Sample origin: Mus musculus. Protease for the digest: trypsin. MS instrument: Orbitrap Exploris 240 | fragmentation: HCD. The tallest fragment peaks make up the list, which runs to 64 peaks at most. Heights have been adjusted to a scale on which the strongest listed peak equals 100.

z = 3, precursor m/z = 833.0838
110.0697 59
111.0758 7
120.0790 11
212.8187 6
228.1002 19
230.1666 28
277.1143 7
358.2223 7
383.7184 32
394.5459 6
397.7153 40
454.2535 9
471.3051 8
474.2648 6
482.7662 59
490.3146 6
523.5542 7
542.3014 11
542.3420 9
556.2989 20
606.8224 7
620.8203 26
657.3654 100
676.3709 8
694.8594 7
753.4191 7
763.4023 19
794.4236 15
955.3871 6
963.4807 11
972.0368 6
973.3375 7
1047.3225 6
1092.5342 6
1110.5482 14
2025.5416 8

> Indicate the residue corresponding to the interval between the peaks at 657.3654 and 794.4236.
Here the gap is 137.0582, a match for histidine (H) with its residue mass of 137.0589.

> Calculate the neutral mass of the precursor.
2496.230 Da = 3 × (m/z − 1.00728).

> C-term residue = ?
N, asparagine.

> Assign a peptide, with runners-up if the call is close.
(+229.16)-QLADHLGFEFFEASAK(+229.16)DN
How sure: 0.99

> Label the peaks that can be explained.
immonium H	110.0697
immonium F	120.0790
intact tag	230.1666
int FE	277.1143
b1	358.2223
b5++	397.7153
b6++	454.2535
b2	471.3051
b7++	482.7662
b3	542.3420
b8++	556.2989
b9++	620.8203
b4	657.3654
y4	676.3709
y5	763.4023
b5	794.4236
y7	963.4807
y8-H2O	1092.5342
y8	1110.5482